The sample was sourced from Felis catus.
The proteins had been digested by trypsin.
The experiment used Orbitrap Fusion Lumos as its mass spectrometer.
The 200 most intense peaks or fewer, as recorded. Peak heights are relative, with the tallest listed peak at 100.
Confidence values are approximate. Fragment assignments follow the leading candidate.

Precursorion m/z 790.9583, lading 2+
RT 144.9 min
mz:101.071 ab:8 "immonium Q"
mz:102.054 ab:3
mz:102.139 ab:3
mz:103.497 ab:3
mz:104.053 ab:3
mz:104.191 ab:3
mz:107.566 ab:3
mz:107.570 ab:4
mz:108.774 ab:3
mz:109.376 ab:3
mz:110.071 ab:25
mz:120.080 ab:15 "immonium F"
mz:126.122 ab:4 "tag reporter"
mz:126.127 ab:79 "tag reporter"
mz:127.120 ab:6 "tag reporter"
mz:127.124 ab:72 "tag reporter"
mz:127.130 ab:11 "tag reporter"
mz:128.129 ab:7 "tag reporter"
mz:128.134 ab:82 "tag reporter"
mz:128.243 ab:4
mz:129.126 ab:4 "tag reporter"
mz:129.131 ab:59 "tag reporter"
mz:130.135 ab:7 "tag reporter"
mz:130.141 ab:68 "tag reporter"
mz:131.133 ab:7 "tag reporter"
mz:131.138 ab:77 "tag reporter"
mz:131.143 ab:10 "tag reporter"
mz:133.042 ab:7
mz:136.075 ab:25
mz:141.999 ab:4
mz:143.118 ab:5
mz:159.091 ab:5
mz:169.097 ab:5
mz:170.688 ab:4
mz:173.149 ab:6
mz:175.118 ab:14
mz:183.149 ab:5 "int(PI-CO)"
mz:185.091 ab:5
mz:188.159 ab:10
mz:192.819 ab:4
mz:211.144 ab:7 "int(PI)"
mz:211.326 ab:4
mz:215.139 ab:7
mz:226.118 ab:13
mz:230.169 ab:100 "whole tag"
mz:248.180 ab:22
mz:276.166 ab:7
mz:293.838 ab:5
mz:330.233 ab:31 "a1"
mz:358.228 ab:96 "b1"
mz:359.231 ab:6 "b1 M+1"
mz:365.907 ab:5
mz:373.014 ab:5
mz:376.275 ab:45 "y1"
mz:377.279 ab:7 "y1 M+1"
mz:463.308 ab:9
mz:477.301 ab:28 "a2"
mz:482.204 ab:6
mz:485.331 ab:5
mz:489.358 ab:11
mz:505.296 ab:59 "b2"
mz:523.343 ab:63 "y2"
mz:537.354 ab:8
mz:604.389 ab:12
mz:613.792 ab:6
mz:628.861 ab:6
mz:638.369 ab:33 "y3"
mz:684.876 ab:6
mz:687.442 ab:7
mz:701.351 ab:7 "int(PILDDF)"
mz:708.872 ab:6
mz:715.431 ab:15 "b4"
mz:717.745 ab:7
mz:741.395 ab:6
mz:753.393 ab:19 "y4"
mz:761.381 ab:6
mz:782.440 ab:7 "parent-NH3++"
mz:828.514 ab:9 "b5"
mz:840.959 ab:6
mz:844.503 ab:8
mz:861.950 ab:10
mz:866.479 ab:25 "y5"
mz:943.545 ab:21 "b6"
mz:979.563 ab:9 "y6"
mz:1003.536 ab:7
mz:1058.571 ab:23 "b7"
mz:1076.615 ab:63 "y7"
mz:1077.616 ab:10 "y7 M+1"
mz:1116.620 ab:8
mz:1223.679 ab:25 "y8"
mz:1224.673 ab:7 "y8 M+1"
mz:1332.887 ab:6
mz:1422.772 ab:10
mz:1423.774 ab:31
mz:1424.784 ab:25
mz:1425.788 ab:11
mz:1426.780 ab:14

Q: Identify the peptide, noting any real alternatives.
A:
  (tmt)-QFPILDDFK(tmt)	high

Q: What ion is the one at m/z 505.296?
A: What appears at m/z 505.296 is b2, namely the first 2 residues (QF), charge 1+.

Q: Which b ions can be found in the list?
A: b1, b2, b4, b5, b6 and b7.